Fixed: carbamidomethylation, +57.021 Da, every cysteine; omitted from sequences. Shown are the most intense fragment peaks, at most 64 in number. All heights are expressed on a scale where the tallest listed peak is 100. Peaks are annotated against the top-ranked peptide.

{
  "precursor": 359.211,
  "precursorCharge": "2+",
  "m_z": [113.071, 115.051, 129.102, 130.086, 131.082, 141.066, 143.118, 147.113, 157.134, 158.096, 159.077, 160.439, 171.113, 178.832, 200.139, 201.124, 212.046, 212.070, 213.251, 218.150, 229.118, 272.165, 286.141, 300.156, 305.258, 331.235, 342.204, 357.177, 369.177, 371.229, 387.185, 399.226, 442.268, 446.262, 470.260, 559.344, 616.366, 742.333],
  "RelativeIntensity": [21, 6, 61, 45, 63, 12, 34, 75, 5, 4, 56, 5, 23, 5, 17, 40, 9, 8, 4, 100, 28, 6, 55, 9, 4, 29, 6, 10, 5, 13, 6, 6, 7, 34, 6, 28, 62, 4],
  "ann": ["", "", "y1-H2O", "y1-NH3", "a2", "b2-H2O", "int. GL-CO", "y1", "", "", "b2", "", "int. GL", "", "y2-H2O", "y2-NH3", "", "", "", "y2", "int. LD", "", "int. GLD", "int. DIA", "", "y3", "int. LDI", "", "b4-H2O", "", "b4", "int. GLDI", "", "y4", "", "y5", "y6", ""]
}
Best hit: TGLDIAK
Match probability: 99%
Modified residues: none
Molecular formula: C31H56N8O11
Intensity explained: 87%
Cleavages seen: 6 of 6
Precursor neutral mass: 716.407 Da

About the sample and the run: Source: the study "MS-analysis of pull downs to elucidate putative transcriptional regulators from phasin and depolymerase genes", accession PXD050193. The specimen is from Cupriavidus necator H16. The sample: strain: Re2058/pCB113 (derived from H16); material: promoter pull-down eluate from crude protein extract; medium: mineral salts medium with canola oil and urea; treatment: promoter DNA pull-down. The protease used was trypsin. Mass spectrometer used: Q Exactive HF. Where isotope peaks gave a fragment's charge, it was converted to its singly charged m/z.